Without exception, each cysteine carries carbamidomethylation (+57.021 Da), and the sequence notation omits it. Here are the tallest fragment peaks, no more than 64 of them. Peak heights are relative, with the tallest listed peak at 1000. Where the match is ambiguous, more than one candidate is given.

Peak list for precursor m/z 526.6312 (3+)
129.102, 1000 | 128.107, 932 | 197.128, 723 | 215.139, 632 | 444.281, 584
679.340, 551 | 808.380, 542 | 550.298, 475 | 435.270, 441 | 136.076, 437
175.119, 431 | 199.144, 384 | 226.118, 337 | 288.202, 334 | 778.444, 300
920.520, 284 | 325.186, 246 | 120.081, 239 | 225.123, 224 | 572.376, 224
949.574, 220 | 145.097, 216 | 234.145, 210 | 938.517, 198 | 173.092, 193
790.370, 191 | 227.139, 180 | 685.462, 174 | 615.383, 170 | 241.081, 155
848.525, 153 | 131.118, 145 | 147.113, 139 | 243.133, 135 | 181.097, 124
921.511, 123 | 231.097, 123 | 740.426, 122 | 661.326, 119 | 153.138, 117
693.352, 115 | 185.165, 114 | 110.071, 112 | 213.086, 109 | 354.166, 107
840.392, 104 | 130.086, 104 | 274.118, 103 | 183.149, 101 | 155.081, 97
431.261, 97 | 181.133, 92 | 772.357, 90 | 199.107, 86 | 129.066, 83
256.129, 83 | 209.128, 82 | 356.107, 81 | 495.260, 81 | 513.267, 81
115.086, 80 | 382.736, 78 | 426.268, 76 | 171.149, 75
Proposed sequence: [+42.0106]-LATATETYIKPISK
Chance of being right: 0.85
Next best: other (prob. 0.15)
Molecular formula: C72H120N16O23; Precursor mass error: +0.3 ppm; Bonds covered: 8 of 13; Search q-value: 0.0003; Protein: Unconventional myosin-Va (Myo5a, Q99104); Location: 380-393; Residues whose order the peaks leave open: L1-A2, T3-E6, P11-I12
Fragment ions:
128.11 a1
129.10 y1-H2O
130.09 y1-NH3
136.08 imm(Y)
147.11 y1
199.14 a2
209.13 b2-H2O
227.14 b2
234.15 y2
426.27 y4-H2O
444.28 y4
572.38 y5
685.46 y6
848.53 y7
949.57 y8

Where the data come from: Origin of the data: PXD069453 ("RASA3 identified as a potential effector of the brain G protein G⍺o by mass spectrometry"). The sample derives from Mus musculus. Sample conditions: material: whole brain lysate immunoprecipitate; treatment: anti-Gαo IP, GTPγS; dose: 100 µM nucleotide; extract: gel plug in-gel tryptic digest. The peptides come from proteins digested with trypsin. Acquired on Q Exactive Plus.